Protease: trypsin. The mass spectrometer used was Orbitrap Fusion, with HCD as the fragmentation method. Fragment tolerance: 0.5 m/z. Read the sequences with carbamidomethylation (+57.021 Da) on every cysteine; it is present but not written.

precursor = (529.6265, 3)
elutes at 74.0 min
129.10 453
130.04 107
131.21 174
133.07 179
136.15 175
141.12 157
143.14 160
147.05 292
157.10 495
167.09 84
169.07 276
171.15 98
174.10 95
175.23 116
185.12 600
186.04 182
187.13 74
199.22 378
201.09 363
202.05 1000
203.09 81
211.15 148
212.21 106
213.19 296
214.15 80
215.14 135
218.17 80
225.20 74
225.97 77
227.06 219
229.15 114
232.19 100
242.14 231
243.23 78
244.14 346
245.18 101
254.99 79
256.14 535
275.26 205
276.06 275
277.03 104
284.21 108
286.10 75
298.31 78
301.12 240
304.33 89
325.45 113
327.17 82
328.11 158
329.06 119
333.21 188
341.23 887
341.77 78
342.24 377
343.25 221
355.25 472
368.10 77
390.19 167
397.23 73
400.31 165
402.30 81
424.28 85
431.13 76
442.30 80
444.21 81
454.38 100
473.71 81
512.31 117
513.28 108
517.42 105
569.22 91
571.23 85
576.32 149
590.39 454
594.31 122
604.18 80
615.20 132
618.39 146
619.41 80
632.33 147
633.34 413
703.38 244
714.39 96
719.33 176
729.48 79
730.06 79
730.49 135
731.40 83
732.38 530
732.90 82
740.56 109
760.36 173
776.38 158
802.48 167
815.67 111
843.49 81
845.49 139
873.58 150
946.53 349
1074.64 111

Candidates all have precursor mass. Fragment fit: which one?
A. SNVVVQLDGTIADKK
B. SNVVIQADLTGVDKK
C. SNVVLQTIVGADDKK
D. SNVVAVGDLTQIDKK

The answer is C.

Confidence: near certain, 99%
Ions assigned:
m/z 147.05: y_1
m/z 275.26: y_2
m/z 390.19: y_3
m/z 576.32: y_5
m/z 633.34: y_6
m/z 732.38: y_7
m/z 845.49: y_8
m/z 946.53: y_9
m/z 473.71: y_9 2+
m/z 1074.64: y_10
m/z 594.31: y_11 2+
m/z 202.05: b_2
m/z 301.12: b_3
m/z 400.31: b_4
m/z 129.10: y_1-H2O
m/z 590.39: b_12-H2O 2+
m/z 174.10: a_2